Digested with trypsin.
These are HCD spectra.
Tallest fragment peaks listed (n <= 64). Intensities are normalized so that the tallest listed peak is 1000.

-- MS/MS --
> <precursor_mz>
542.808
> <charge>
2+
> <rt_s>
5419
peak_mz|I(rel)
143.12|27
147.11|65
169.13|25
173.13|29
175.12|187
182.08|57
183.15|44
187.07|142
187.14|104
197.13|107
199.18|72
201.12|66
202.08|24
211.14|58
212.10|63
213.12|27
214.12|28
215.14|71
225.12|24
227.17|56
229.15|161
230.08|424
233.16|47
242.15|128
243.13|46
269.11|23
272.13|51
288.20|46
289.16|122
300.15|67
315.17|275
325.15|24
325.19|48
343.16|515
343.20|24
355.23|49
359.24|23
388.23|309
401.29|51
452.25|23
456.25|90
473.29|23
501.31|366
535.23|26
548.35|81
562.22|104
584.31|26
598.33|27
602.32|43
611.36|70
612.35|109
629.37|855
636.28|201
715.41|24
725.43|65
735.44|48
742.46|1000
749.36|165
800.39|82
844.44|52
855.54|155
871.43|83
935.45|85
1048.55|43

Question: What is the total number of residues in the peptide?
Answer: Residues: 9.

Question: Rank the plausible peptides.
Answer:
1. [Carbamyl]-GEILQIVNR, probability 99%

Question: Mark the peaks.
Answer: {"y1+": 175.12, "y2+": 289.16, "y3+": 388.23, "y4+": 501.31, "y5+": 629.37, "y6+": 742.46, "y7+": 855.54, "b2+": 230.08, "b3+": 343.16, "b4+": 456.25, "b5+": 584.31, "y2-NH3+": 272.13, "y5-NH3+": 612.35, "y6-NH3+": 725.43, "b3-H2O+": 325.15, "a2+": 202.08, "a3+": 315.17, "IL-CO internal": 199.18, "VN internal": 214.12, "EI-CO internal": 215.14, "EI-H2O internal": 225.12, "IL internal": 227.17, "LQ internal": 242.15, "EI internal": 243.13, "ILQ internal": 355.23}

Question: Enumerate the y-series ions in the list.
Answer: y1, y2, y3, y4, y5, y6 and y7.

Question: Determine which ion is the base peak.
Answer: m/z 742.46 is identified as y6+, representing the last 6 residues (LQIVNR), charge 1+.

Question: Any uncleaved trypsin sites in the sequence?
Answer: The peptide contains none.